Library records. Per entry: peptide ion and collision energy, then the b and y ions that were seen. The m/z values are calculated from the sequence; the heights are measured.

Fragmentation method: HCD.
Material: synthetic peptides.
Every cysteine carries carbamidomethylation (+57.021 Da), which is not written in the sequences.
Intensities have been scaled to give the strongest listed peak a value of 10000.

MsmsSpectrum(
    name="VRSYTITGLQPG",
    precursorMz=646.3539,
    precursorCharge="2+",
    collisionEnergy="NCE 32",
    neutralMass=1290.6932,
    peaks=[(173.092, 10000, "y2"), (256.177, 54, "b2"), (301.151, 160, "y3"), (411.229, 125, "b7^2+"), (439.740, 178, "b8^2+"), (496.282, 125, "b9^2+"), (506.272, 119, "b4"), (607.320, 493, "b5"), (720.404, 978, "b6"), (821.452, 809, "b7"), (878.473, 4092, "b8"), (991.557, 2529, "b9"), (1119.616, 5981, "b10")]
)

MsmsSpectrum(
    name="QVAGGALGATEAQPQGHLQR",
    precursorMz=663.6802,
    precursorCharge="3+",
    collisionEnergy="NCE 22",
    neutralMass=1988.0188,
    peaks=[(175.119, 639, "y1"), (228.134, 3489, "b2"), (299.171, 1053, "b3"), (303.178, 250, "y2"), (356.193, 228, "b4"), (418.230, 1538, "y7^2+"), (482.260, 375, "y8^2+"), (517.778, 578, "y9^2+"), (582.299, 1030, "y10^2+"), (632.823, 1462, "y11^2+"), (668.342, 1543, "y12^2+"), (696.853, 10000, "y13^2+"), (753.395, 5703, "y14^2+"), (787.390, 670, "b17^2+"), (788.913, 1349, "y15^2+"), (817.424, 1709, "y16^2+"), (835.453, 2471, "y7"), (845.935, 3154, "y17^2+"), (881.453, 9258, "y18^2+")]
)

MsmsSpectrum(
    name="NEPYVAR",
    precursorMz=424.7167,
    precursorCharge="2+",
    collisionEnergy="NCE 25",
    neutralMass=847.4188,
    peaks=[(175.119, 716, "y1"), (244.093, 2101, "b2"), (246.156, 605, "y2"), (303.174, 5522, "y5^2+"), (345.224, 701, "y3"), (508.288, 1063, "y4"), (605.341, 10000, "y5")]
)

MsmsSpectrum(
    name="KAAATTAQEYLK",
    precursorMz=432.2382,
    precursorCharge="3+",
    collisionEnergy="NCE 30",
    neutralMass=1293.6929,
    peaks=[(147.113, 10000, "y1"), (260.197, 3887, "y2"), (342.214, 1276, "b4"), (423.260, 2610, "y3"), (443.261, 1832, "b5"), (544.309, 3264, "b6"), (552.303, 5390, "y4"), (615.346, 1061, "b7"), (680.361, 5234, "y5"), (751.398, 4831, "y6")]
)

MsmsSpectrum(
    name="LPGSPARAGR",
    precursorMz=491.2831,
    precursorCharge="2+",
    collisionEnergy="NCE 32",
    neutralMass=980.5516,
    peaks=[(175.119, 850, "y1"), (211.144, 412, "b2"), (232.140, 108, "y2"), (268.166, 139, "b3"), (303.178, 228, "y3"), (314.188, 455, "y6^2+"), (355.198, 381, "b4"), (357.704, 317, "y7^2+"), (386.215, 974, "y8^2+"), (434.741, 10000, "y9^2+"), (459.279, 56, "y4"), (627.369, 824, "y6"), (679.389, 146, "b7"), (714.401, 179, "y7"), (771.422, 912, "y8"), (807.447, 422, "b9"), (868.475, 336, "y9")]
)

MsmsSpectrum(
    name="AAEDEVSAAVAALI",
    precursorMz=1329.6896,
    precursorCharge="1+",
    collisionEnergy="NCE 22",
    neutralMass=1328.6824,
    peaks=[(773.331, 1342, "b8"), (844.368, 5103, "b9"), (943.437, 7144, "b10"), (1014.474, 6499, "b11"), (1085.511, 10000, "b12"), (1198.595, 6665, "b13")]
)